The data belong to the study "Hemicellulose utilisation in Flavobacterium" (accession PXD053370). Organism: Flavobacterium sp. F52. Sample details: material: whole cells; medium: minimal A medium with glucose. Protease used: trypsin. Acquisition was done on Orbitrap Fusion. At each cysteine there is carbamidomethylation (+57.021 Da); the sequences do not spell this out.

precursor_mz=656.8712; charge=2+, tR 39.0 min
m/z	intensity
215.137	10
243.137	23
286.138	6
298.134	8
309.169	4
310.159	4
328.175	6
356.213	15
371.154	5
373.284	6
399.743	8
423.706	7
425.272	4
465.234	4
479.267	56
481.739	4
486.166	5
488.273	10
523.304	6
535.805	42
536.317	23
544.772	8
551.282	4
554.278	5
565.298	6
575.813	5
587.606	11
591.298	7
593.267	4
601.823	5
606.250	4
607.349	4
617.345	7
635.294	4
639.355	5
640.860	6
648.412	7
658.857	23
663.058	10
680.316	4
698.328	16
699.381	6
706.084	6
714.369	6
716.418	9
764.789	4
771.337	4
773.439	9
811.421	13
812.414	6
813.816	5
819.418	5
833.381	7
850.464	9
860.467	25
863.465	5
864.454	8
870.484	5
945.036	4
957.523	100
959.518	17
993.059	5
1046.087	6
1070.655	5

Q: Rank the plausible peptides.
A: LELPSGVEVEIK
Posterior probability: 99%
Close rivals: -

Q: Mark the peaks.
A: 617.345 = y5; 716.418 = y6; 773.439 = y7; 860.467 = y8; 957.523 = y9; 479.267 = y9^2+; 535.805 = y10^2+; 243.137 = b2; 356.213 = b3; 699.381 = y6-NH3; 215.137 = a2; 286.138 = internal-GVE